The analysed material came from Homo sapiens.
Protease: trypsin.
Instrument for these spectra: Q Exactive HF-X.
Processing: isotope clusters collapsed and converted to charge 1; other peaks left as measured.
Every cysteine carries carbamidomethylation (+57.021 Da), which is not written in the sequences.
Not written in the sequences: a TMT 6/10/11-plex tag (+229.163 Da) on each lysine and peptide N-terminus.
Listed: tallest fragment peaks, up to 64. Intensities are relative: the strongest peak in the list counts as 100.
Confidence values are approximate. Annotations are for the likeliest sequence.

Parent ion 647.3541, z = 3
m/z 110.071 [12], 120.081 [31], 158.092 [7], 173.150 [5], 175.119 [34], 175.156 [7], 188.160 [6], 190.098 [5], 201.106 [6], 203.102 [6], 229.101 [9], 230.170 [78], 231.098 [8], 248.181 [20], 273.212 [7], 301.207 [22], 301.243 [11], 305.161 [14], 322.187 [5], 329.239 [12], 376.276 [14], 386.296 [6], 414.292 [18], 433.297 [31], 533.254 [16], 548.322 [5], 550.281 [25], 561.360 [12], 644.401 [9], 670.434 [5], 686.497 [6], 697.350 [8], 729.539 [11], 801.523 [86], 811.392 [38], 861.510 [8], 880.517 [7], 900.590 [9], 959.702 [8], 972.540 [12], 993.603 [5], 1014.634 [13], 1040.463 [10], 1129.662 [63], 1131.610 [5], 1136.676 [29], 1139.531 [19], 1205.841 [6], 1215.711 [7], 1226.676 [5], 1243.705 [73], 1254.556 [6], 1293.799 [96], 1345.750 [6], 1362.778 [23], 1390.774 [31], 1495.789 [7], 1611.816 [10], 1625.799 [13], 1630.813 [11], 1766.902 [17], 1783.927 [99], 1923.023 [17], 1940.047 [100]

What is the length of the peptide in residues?
Residue count: 12.

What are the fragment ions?
175.12 = y1 +R | 322.19 = y2 +F | 550.28 = y4 +PM | 697.35 = y5 +F | 811.39 = y6 +N | 1040.46 = y8 +ND | 1139.53 = y9 +V | 1254.56 = y10 +D | 1611.82 = y11 +K | 329.24 = b1 +V | 686.50 = b2 +K | 801.52 = b3 +D | 900.59 = b4 +V | 1014.63 = b5 +N | 1129.66 = b6 +D | 1243.71 = b7 +N | 1390.77 = b8 +F | 158.09 = y1-NH3 | 305.16 = y2-NH3 | 533.25 = y4-NH3 | 1226.68 = b7-NH3 | 301.24 = a1 | 1215.71 = a7 | 1362.78 = a8 | 1940.05 = precursor | 201.11 = int(PM-CO) | 229.10 = int(PM) | 120.08 = immonium F | 230.17 = cleaved tag

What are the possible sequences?
VKDVNDNFPMFR
Assignment confidence: confident, 99%

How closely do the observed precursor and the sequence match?
Taking 647.3537 as the calculated m/z, the error equals +0.7 ppm.

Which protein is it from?
Desmoglein-3 (DSG3, P32926), residues 257 to 268.